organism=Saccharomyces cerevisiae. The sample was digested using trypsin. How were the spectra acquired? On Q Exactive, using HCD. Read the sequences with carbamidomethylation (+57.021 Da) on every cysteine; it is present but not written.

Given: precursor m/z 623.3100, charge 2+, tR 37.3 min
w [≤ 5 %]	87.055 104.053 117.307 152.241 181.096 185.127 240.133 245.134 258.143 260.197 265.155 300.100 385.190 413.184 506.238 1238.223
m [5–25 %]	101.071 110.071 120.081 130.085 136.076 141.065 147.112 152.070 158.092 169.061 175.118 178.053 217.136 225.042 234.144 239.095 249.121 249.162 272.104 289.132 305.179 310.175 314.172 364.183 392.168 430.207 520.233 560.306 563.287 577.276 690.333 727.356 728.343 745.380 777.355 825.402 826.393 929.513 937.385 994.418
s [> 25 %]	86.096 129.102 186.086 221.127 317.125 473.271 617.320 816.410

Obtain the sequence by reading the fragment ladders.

The precursor at m/z 623.3100 with charge 2+ has a neutral mass of 1244.605 Da.

y fragments, read from the C-terminus, starting with one water and one proton (19.018):
y1 147.112: +128.094 = K
y2 234.144: +87.032 = S
y3 305.179: +71.035 = A
y5 473.271: +168.092 = a mass that would fit A + P
y6 560.306: +87.035 = S
y7 617.320: +57.014 = G
y8 745.380: +128.060 = Q
y9 816.410: +71.030 = A
y10 929.513: +113.103 = L/I
Final y -> MH+: 316.10 = residues left unassigned

We read the b series from the N-terminus, starting from a proton (1.007):
b2 186.086: +185.079 = a mass that would fit A + N, or G + Q
b3 317.125: +131.039 = M
b4 430.207: +113.082 = L/I

From these steps alone: [185.079]MLAQGS[168.092]ASK. Mass does not tell L from I, so L stands for either.

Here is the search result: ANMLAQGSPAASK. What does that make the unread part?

The gap of 185.079 is AN, calculated 185.080.
The gap of 168.092 is PA, calculated 168.090.
Its calculated mass is 1244.618 Da, and the precursor gives 1244.605.

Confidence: 90%
Peak identities: 86.096 imm. L/I, 87.055 imm. N, 101.071 imm. Q, 104.053 imm. M, 129.102 y1-H2O+, 130.085 y1-NH3+, 147.112 y1+, 158.092 a2+, 169.061 b2-NH3+, 185.127 int(LA), 186.086 b2+, 234.144 y2+, 240.133 int(PAA), 289.132 a3+, 300.100 b3-NH3+, 305.179 y3+, 317.125 b3+, 364.183 y8-H2O++, 413.184 b4-NH3+, 430.207 b4+, 473.271 y5+, 560.306 y6+, 617.320 y7+, 727.356 y8-H2O+, 728.343 y8-NH3+, 745.380 y8+, 816.410 y9+, 929.513 y10+